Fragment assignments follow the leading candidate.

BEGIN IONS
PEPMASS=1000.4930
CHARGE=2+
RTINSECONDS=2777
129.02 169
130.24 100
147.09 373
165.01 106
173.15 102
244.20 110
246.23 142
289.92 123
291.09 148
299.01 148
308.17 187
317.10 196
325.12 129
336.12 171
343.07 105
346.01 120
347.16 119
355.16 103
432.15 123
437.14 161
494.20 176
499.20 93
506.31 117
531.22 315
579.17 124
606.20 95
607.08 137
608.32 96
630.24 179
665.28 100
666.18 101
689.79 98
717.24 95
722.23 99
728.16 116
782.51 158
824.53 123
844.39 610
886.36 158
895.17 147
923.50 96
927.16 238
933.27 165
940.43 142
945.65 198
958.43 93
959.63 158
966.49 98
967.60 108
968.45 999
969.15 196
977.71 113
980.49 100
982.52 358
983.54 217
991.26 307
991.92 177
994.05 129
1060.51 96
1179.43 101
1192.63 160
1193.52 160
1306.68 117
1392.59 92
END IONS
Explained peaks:
  147.09 y1 +K
  246.23 y2 +V
  966.49 y9
  1193.52 y11 +LN
  1306.68 y12 +I
  782.51 y15²⁺ +GLS
  927.16 y17²⁺ +C(+57.02)E
  308.17 b2 +FC(+57.02)
  437.14 b3 +E
  494.20 b4 +G
  129.02 y1-H2O
  579.17 y5 or a5
  666.18 y6 or a6
  991.26 precursor-H2O²⁺
Best hit: FC(+57.02)EGLSILNRGSSGM(+15.99)T(+27.99)VK
Confidence: 0.45
Other candidates: FC(+57.02)EGLSILNRGSS(+27.99)GM(+15.99)TVK (0.35); FC(+57.02)EGLSILNRGS(+27.99)SGM(+15.99)TVK (0.05); anything else (0.15)
Too few site-determining ions to place the modification firmly.

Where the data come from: The origin of the sample is Sus scrofa domesticus. Sample conditions: strain: Duroc; material: seminal plasma extracellular vesicles; method: nano-LC C18, Orbitrap Fusion Lumos, positive mode, data-dependent acquisition. Protease: trypsin. Fragmentation was done with HCD. Fragment tolerance: 0.5 m/z.